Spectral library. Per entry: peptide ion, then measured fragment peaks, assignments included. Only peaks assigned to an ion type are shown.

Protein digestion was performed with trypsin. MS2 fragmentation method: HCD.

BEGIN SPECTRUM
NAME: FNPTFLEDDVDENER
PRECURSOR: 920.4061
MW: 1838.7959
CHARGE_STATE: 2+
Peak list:
- 175.119 | 35 = y1
- 761.351 | 46 = y6
- 849.409 | 38 = b7
- 991.390 | 47 = y8
- 1120.443 | 100 = y9
- 1233.539 | 76 = y10
- 1380.607 | 88 = y11
- 1578.708 | 48 = y13
END SPECTRUM
Assignment confidence: very high, 99%

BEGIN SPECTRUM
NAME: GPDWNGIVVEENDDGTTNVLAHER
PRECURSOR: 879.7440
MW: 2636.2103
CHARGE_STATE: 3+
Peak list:
- 270.108 | 82 = b3
- 285.157 | 26 = internal NGI
- 304.163 | 30 = y2
- 384.227 | 15 = internal NGIV
- 428.193 | 41 = a4
- 441.222 | 57 = y3
- 456.189 | 17 = b4
- 512.260 | 99 = y4
- 570.228 | 15 = b5
- 610.227 | 23 = b6-17
- 625.345 | 100 = y5
- 712.341 | 14 = y13-18^2
- 723.309 | 31 = b7-17
- 724.412 | 26 = y6
- 785.859 | 19 = y14^2
- 821.407 | 14 = b8-18
- 822.387 | 16 = b8-17
- 838.455 | 45 = y7
- 850.385 | 19 = y15^2
- 899.918 | 24 = y16^2
- 900.418 | 29 = y16^2 isotope
- 939.500 | 57 = y8
- 949.451 | 37 = y17^2
- 1034.514 | 21 = y19^2
- 1040.559 | 15 = y9
- 1097.579 | 49 = y10
- 1212.601 | 31 = y11
- 1327.648 | 33 = y12
- 1441.669 | 28 = y13
- 1570.726 | 24 = y14
- 1699.752 | 23 = y15
- 1798.838 | 17 = y16
END SPECTRUM
Assignment confidence: very high, 99%

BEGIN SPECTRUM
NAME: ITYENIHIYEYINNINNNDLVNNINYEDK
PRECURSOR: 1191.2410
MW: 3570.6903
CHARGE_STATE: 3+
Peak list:
- 262.139 | 23 = y2
- 373.175 | 19 = y3-18
- 391.187 | 30 = y3
- 458.162 | 16 = internal NNND
- 554.243 | 31 = y4
- 638.817 | 13 = b10^2
- 651.259 | 17 = y5-17
- 668.287 | 76 = y5
- 720.349 | 15 = b11^2
- 781.383 | 14 = y6
- 871.432 | 37 = b7
- 895.412 | 29 = y7
- 984.518 | 42 = b8
- 992.434 | 21 = y8-17
- 1009.462 | 100 = y8
- 1108.533 | 55 = y9
- 1147.577 | 18 = b9
- 1148.578 | 18 = b9 isotope
- 1221.608 | 27 = y10
- 1276.623 | 45 = b10
- 1439.684 | 47 = b11
- 1440.698 | 51 = b11 isotope
- 1450.699 | 17 = y12
- 1552.760 | 35 = b12
- 1564.710 | 19 = y13
- 1661.740 | 19 = y14-17
- 1678.781 | 29 = y14
- 1780.855 | 28 = b14
END SPECTRUM
Assignment confidence: very high, 99%

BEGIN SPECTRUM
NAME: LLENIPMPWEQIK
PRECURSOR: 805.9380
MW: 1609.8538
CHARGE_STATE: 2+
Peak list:
- 199.181 | 30 = a2
- 227.176 | 31 = b2
- 356.218 | 11 = b3
- 357.180 | 26 = internal LEN
- 453.239 | 9 = b4-17
- 470.263 | 31 = b4
- 517.303 | 8 = y4
- 541.243 | 13 = internal PWEQ
- 555.351 | 9 = a5
- 583.347 | 14 = b5
- 654.327 | 8 = internal PWEQI
- 800.432 | 48 = y6
- 1028.522 | 100 = y8
- 1334.656 | 8 = b11-17
END SPECTRUM
Assignment confidence: very high, 99%